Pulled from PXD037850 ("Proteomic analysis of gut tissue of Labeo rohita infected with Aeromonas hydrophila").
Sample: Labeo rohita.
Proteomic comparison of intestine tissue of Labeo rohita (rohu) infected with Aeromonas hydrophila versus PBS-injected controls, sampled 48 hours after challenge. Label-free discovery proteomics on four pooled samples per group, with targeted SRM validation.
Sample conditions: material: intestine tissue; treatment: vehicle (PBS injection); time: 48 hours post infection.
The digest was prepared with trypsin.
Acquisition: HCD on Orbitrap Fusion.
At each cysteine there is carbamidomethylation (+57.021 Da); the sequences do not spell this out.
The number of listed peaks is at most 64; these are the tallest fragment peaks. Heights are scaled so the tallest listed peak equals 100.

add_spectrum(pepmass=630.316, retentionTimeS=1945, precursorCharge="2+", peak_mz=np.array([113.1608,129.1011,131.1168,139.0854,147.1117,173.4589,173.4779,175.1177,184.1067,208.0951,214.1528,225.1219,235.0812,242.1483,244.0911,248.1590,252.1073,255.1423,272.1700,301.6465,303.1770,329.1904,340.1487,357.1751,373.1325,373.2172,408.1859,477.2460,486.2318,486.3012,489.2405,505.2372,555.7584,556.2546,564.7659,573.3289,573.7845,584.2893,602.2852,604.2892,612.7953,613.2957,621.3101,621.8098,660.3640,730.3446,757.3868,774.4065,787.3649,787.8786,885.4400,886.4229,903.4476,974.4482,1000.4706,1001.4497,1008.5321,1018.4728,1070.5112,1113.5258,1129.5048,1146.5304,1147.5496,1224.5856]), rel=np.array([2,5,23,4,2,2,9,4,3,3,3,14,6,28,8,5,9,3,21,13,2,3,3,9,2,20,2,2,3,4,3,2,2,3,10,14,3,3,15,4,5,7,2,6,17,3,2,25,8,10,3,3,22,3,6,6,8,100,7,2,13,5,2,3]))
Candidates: {"LQDENSSITPR": "99%"}
Modified residues: none
Calculated mass: 1258.6153 Da
Bond coverage: 10 of 10
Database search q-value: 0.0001
Peak identities: 175.1177 -> y1; 214.1528 -> a2; 225.1219 -> b2-17; 242.1483 -> b2; 244.0911 -> int QD; 255.1423 -> y2-17; 272.1700 -> y2; 340.1487 -> b3-17; 357.1751 -> b3; 373.1325 -> int QDE; 373.2172 -> y3; 486.3012 -> y4; 564.7659 -> y10-18^2+; 573.3289 -> y5; 621.3101 -> parent-18^2+; 660.3640 -> y6; 757.3868 -> y7-17; 774.4065 -> y7; 885.4400 -> y8-18; 886.4229 -> y8-17; 903.4476 -> y8; 1000.4706 -> y9-18; 1001.4497 -> y9-17; 1018.4728 -> y9; 1129.5048 -> y10-17; 1146.5304 -> y10